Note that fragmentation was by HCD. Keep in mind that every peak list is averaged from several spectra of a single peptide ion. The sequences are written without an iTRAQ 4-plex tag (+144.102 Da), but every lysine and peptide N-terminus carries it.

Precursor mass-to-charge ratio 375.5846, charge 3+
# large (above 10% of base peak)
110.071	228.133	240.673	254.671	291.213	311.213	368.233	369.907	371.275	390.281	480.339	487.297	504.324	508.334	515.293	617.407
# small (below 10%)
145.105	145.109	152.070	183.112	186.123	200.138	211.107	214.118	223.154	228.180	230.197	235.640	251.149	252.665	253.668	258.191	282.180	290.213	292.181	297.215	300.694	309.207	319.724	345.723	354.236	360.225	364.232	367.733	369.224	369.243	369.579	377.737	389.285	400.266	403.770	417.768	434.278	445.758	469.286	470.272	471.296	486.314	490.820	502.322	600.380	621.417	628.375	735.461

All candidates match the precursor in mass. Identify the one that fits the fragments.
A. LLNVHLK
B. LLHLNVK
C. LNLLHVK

LLHLNVK, candidate B. How many b and y ions match? 6 for A, 17 for B and 7 for C.

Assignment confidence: 99%
Identified fragments: 291.213 y1, 390.281 y2, 504.324 y3, 252.665 y3 2+, 617.407 y4, 309.207 y4 2+, 377.737 y5 2+, 434.278 y6 2+, 258.191 b1, 371.275 b2, 508.334 b3, 254.671 b3 2+, 621.417 b4, 311.213 b4 2+, 735.461 b5, 368.233 b5 2+, 417.768 b6 2+, 486.314 y3-H2O, 487.297 y3-NH3, 600.380 y4-NH3, 300.694 y4-NH3 2+, 369.224 y5-NH3 2+, 230.197 a1, 480.339 a3, 369.579 p-H2O 3+, 369.907 p-NH3 3+, 186.123 internal NV-CO, 200.138 internal LN-CO, 214.118 internal NV, 223.154 internal LH-CO, 228.133 internal LN, 251.149 internal LH, 364.232 internal LHL, 110.071 immonium H, 145.109 intact tag